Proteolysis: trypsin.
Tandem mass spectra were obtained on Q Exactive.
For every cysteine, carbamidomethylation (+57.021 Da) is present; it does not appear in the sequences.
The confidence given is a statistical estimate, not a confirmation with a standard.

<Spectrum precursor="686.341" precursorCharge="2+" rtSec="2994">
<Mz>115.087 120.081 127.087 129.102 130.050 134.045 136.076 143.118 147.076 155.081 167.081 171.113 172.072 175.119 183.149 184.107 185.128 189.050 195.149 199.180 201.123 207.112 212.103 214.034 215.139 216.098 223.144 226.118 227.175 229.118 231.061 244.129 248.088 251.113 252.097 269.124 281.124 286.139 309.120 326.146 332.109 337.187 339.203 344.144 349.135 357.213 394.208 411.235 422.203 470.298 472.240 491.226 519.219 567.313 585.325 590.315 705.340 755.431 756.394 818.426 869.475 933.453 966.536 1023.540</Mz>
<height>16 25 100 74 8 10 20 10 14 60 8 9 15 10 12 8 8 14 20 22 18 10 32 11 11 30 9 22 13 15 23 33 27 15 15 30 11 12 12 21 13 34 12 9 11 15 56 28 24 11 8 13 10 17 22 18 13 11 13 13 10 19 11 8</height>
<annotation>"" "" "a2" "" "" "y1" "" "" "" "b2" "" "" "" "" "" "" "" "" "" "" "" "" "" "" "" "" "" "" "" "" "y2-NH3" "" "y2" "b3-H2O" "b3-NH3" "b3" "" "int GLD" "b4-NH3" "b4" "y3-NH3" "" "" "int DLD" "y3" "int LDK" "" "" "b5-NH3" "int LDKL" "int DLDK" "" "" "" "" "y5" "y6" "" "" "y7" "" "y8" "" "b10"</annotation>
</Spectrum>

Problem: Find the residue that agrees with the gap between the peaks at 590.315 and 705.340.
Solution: Taking the difference yields 115.025, in agreement with aspartate (D), residue mass 115.027.

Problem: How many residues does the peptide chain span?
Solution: Length: 13 residues.

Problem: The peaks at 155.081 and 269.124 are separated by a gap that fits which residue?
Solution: That is a gap of 114.043, so it matches asparagine (N) (residue mass 114.043).

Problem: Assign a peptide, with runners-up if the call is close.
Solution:
  GPNGLDLDKLTND: 99%

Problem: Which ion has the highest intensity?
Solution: m/z 127.087 is assigned as a2, that is, the first 2 residues (GP), charge 1+, minus CO.

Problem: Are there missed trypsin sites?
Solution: The peptide has 1, after K9.